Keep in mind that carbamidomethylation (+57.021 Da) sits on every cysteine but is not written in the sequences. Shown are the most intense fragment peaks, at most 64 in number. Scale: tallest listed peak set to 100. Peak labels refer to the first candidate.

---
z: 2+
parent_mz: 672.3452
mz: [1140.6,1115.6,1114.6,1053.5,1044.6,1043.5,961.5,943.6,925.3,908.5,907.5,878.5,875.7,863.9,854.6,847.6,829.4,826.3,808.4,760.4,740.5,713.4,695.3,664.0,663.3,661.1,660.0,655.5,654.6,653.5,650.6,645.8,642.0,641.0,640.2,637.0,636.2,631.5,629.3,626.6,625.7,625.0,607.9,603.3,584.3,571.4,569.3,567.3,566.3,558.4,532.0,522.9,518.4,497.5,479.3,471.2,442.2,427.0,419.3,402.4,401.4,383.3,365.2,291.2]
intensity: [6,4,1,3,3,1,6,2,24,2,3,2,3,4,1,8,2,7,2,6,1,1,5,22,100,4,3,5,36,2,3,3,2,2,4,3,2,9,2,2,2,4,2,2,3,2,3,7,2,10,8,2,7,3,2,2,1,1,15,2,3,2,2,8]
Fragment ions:
ion	m/z
y(3)	291.2
y(4)	419.3
y(5)	518.4
y(6)	631.5
y(7)	760.4
y(8)	847.6
y(9)	961.5
y(10)++	532.0
b(4)	383.3
b(6)	584.3
b(8)	826.3
b(9)	925.3
b(10)	1053.5
b(11)	1140.6
y(8)-H2O	829.4
y(9)-H2O	943.6
y(10)-H2O	1044.6
y(11)-H2O	1115.6
y(11)-H2O++	558.4
b(7)-H2O	695.3
b(8)-H2O	808.4
b(9)-H2O	907.5
parent-H2O++	663.3
Candidates, best first:
1) [Dehydrated]-EVATNSELVQSGK - 0.99
Formula: C56H94N16O22
Calculated mass: 1342.6729 Da
Precursor error: +2.2 ppm
Explained intensity: 61%
Precursor neutral mass: 1342.676 Da

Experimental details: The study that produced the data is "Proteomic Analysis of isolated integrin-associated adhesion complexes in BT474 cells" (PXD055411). The sample was sourced from Homo sapiens. Recorded for this sample: strain: BT474; material: isolated integrin-associated adhesion complexes. Instrument = LTQ FT. Low-resolution MS/MS; allow 0.5 m/z on fragment masses.